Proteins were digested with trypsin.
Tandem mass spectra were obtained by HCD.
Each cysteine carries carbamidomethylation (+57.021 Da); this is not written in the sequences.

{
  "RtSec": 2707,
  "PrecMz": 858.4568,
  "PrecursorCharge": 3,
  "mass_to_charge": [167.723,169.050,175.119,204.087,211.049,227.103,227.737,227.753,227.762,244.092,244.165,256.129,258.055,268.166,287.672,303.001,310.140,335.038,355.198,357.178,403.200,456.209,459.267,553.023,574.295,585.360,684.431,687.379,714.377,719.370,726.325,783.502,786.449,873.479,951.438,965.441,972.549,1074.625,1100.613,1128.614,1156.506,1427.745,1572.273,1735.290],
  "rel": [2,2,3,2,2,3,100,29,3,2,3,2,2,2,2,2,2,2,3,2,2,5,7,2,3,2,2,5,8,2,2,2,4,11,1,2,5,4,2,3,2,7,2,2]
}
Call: TATFVQALQSVPETQVSVLDNGLR (prob. 90%)
Modified residues: none | Error: -0.4 ppm | Neutral mass: 2572.349 Da | Cleavage: one end was not made by the enzyme | Residues the ladder does not order: T1-A7, L8-V11, P12-T14, N21-L23
Ion assignments: {"175.119": "y1", "459.267": "y4", "574.295": "y5", "687.379": "y6", "786.449": "y7", "873.479": "y8", "972.549": "y9", "1100.613": "y10", "1427.745": "y13", "714.377": "y13 2+", "719.370": "b7", "256.129": "b3-H2O", "403.200": "b4-H2O", "1128.614": "b11-H2O", "456.209": "int(PETQ)"}